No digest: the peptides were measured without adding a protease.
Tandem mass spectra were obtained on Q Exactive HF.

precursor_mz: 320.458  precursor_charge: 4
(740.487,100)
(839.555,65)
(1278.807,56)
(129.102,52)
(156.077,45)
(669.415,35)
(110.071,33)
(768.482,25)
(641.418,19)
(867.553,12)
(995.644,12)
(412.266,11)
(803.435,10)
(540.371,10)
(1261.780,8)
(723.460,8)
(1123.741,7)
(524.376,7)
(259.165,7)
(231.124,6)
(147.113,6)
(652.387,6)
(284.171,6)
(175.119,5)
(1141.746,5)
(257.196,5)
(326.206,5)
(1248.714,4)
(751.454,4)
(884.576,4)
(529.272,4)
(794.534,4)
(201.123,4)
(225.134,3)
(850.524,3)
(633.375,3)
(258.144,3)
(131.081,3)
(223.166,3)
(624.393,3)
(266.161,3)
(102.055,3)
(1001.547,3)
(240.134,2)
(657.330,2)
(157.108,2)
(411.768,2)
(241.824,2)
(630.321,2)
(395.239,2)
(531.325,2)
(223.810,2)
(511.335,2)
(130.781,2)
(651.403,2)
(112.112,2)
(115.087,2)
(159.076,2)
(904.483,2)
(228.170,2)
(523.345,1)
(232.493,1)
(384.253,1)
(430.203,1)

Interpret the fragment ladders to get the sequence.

The 4+ precursor ion, m/z 320.458, has neutral mass 1277.803 Da.

y series read C-terminus first; origin at water plus a proton (19.018):
y1 156.077: +137.059 = H
y2 284.171: +128.094 = K
y3 412.266: +128.095 = K
y4 511.335: +99.069 = V
From the last y ion up to MH+: 767.48 = an unread stretch

From a start of one proton (1.007), the b ions read from the N-terminal end:
b? 540.371: +539.364 = an unread stretch
b? 669.415: +129.044 = E
b? 768.482: +99.067 = V
b? 867.553: +99.071 = V
b? 995.644: +128.091 = K
b? 1123.741: +128.097 = K
MH+ minus water minus the last b ion: 137.06 = H

The steps fix <539.364>EVVKKH, where a mass stands for residues that they leave open.

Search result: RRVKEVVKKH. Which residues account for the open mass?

Gap 539.364 -> RRVK (539.366)
Total: 1277.804 Da calculated, 1277.803 Da from the precursor.

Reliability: confident
Annotation:
Imm-E	102.055
Imm-H	110.071
y1	156.077
b2++	157.108
b5+++	223.810
y2-H2O	266.161
y2	284.171
b5-H2O++	326.206
y3-NH3	395.239
y3	412.266
y4	511.335
b4-NH3	523.345
b4	540.371
a5	641.418
b5-H2O	651.403
b5-NH3	652.387
b5	669.415
a6	740.487
b6-NH3	751.454
b6	768.482
a7	839.555
b7-NH3	850.524
b7	867.553
b8	995.644
b9	1123.741
p	1278.807